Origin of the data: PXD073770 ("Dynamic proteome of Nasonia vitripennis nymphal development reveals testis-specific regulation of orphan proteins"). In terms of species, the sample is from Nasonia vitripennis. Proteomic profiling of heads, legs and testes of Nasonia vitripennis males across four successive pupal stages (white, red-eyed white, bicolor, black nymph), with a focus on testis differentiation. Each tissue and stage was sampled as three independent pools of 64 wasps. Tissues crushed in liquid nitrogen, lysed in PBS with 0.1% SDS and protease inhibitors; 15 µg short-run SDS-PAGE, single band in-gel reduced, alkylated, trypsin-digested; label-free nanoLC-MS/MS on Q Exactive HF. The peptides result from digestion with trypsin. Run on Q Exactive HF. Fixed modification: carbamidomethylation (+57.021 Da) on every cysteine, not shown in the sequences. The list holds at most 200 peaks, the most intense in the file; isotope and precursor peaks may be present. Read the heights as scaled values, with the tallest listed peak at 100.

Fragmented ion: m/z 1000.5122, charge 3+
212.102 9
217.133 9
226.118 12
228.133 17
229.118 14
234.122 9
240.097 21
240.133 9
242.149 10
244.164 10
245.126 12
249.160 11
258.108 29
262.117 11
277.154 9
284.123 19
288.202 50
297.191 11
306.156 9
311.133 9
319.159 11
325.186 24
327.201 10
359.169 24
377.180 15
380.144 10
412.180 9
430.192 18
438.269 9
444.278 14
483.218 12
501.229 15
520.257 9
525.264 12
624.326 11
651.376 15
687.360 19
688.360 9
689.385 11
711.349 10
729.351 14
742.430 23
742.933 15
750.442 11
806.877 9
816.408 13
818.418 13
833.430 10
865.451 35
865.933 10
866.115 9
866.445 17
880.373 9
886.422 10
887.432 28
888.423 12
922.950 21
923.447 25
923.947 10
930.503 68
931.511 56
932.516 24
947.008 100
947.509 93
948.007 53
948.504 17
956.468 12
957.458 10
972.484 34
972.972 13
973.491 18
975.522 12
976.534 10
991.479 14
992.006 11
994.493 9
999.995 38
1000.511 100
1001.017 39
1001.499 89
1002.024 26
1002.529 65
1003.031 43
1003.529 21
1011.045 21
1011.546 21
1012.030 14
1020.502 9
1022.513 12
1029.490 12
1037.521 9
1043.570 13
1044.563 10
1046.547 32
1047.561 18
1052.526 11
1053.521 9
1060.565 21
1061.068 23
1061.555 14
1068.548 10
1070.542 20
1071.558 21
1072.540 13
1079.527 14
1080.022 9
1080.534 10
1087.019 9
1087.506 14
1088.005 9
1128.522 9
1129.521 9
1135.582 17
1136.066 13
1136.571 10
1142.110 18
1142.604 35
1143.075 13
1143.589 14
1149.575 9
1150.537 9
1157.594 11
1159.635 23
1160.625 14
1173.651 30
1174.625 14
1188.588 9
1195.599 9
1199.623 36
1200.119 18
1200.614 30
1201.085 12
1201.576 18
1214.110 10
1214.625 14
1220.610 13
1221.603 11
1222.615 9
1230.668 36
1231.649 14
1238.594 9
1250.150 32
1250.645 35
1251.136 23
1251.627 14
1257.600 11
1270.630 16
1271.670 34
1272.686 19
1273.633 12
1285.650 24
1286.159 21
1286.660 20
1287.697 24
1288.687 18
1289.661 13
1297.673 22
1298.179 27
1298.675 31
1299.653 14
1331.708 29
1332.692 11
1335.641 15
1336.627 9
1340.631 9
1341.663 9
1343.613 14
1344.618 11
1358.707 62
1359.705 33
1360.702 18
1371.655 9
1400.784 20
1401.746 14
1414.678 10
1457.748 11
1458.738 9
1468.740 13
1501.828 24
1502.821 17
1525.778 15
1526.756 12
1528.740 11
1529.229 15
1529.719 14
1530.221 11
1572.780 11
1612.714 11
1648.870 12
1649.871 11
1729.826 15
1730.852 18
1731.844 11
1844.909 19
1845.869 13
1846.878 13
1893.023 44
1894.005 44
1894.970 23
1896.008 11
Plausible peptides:
* ATEQATDYVQPFFTLQLDIEKAESVR 90%
Mods: none | Chemical formula: C134H207N33O45 | Monoisotopic mass: 2998.4924 Da | Intensity explained: 33% | Backbone bonds with an ion: 14 of 25 | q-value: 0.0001 | Observed mass: 2998.515 Da | Order not shown by the fragments: A1-Q4, P11-F12, D18-E20, K21-R26
Fragment ions:
284.123,b3-H2O+
325.186,int. VQP
380.144,int. TDY
412.180,b4-H2O+
430.192,b4+
483.218,b5-H2O+
501.229,b5+
520.257,int. QPFF
689.385,y6+
880.373,b8+
947.008,y16++
947.509,y16++ 13C
948.007,y16++ 13C2
948.504,y16++ 13C3
994.493,precursor-H2O+++
1000.511,precursor+++
1002.529,y17-NH3++
1003.031,y17-NH3++ 13C
1003.529,y17-NH3++ 13C2
1011.045,y17++
1011.546,y17++ 13C
1046.547,y9+
1060.565,y18++
1061.068,y18++ 13C
1142.110,y19++
1142.604,y10-NH3+
1159.635,y10+
1199.623,y20++
1200.119,y20++ 13C
1200.614,y20++ 13C2
1250.150,y21++
1250.645,y21++ 13C
1251.136,y21++ 13C2
1251.627,y21++ 13C3
1285.650,y22++
1286.159,y22++ 13C
1286.660,y22++ 13C2
1287.697,y11+
1400.784,y12+
1501.828,y13+
1502.821,y13+ 13C
1648.870,y14+
1649.871,y14+ 13C
1893.023,y16+